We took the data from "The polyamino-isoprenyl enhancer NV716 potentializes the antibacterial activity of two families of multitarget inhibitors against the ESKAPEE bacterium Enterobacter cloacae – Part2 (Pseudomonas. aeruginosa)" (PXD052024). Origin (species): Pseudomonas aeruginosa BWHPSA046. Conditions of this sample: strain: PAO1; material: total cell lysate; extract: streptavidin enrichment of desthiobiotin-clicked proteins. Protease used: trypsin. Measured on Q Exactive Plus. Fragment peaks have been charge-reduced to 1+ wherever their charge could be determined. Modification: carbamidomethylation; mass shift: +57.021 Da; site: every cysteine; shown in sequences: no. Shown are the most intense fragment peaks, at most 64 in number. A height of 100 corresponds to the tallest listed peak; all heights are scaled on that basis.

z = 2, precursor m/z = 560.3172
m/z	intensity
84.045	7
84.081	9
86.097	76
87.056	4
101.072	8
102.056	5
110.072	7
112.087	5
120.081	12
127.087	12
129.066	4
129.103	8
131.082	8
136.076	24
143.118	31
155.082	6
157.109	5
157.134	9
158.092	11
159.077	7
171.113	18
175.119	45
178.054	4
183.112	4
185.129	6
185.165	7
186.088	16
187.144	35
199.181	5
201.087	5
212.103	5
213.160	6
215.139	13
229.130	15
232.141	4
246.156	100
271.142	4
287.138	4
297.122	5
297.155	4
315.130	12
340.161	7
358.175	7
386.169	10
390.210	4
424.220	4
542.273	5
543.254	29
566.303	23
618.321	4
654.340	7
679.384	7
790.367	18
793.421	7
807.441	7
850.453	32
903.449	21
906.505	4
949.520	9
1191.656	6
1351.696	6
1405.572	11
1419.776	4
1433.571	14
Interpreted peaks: 175.119 (y1) | 232.141 (y2) | 566.303 (y4) | 679.384 (y5) | 850.453 (y7) | 949.520 (y8) | 171.113 (b2) | 157.109 (y1-H2O) | 158.092 (y1-NH3) | 424.220 (b5-NH3) | 143.118 (a2) | 271.142 (int. VGN) | 86.097 (L/I immonium) | 87.056 (N immonium) | 112.087 (R-NH3 immonium) | 136.076 (Y immonium)
Call: GIVGNIYK[Carbamyl]GR - probable, 90%
Modified residues: carbamylation on K8 | Calculated monoisotopic mass: 1118.6196 Da | Precursor mass error: +0.2 ppm | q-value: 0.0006 | Neutral mass: 1118.620 Da | Order not shown by the fragments: G1-I2, G4-N5, Y7-K8